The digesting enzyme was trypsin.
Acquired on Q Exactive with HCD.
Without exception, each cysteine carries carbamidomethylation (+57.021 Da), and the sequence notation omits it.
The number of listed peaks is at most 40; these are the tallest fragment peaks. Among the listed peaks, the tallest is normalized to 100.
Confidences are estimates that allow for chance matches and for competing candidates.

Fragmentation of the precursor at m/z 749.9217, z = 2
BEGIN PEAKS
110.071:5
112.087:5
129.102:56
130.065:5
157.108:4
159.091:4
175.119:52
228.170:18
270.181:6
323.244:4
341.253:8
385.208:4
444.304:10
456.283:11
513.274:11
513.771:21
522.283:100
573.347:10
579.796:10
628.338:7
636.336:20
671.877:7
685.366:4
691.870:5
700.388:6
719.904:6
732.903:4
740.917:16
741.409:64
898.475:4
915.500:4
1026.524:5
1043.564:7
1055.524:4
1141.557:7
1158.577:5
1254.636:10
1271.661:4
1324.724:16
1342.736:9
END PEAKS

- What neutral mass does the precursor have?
  By the relation M = (m/z − 1.00728) × 2, M is 1497.829 Da.

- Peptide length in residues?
  12 residues.

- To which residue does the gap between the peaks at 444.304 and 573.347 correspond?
  The gap amounts to 129.043; the matching residue is glutamate (E) at residue mass 129.043.

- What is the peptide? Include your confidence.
  VKIDQNVEELRR
ID confidence: 99%
Not ruled out: n/a

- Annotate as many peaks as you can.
  522.28 [y(8)++], 741.41 [prec-NH3++], 175.12 [y(1)], 513.77 [y(8)-NH3++], 636.34 [y(10)++], 228.17 [b(2)], 740.92 [prec-H2O++], 1324.72 [b(11)], 456.28 [b(4)], 513.27 [y(8)-H2O++], 579.80 [y(9)++], 573.35 [y(4)], 1254.64 [y(10)-NH3], 444.30 [y(3)], 341.25 [b(3)], 1043.56 [y(8)], 1141.56 [y(9)-NH3], 700.39 [y(11)++], 691.87 [y(11)-NH3++], 1026.52 [y(8)-NH3], 1158.58 [y(9)], 112.09 [Imm-R-NH3], 1055.52 [b(9)], 157.11 [y(1)-H2O], 323.24 [b(3)-H2O], 898.48 [y(7)-NH3], 685.37 [y(5)-NH3], 1271.66 [y(10)], 915.50 [y(7)]